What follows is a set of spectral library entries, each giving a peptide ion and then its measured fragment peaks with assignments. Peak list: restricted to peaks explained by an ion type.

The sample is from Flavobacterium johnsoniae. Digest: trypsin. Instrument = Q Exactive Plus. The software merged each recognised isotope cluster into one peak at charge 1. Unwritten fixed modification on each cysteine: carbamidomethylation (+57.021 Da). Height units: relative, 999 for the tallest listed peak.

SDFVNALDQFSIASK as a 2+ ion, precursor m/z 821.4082
120.081, 999 immonium F; 276.134, 549 internal QF; 1193.610, 519 y(11);
350.133, 396 b(3); 895.450, 336 y(8); 1008.526, 211 y(9);
305.181, 182 y(3); 505.298, 145 y(5); 234.144, 128 y(2);
147.112, 117 y(1); 203.066, 114 b(2); 1079.578, 103 y(10);
1175.599, 95 y(11)-H2O; 449.202, 83 b(4); 780.426, 79 y(7);
418.264, 70 y(4); 546.224, 58 b(5)-NH3; 634.283, 55 b(6)
Posterior probability: 99%

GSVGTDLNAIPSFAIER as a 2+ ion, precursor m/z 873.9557
819.435, 999 y(7); 1117.600, 289 y(10); 932.522, 193 y(8);
1003.555, 193 y(9); 1230.683, 98 y(11); 1345.703, 73 y(12);
175.119, 50 y(1); 1503.778, 34 y(14); 798.366, 28 b(9)-NH3;
797.383, 27 b(9)-H2O; 499.214, 27 b(6)-H2O; 612.297, 26 b(7)-H2O;
815.385, 24 b(9); 120.081, 23 immonium F; 373.172, 22 internal VGTD;
802.407, 22 y(7)-NH3; 384.187, 20 b(5)-H2O; 1446.766, 19 y(13);
226.119, 18 b(3)-H2O; 244.129, 18 b(3); 630.303, 17 b(7);
1100.572, 17 y(10)-NH3; 722.375, 16 y(6); 228.134, 16 internal LN;
274.103, 16 internal GTD; 417.245, 15 y(3); 304.162, 13 y(2);
256.092, 12 internal GTD-H2O; 403.200, 12 internal PSFA; 488.285, 12 y(4);
299.171, 12 internal LNA; 727.328, 10 b(8)-NH3
Posterior probability: 99%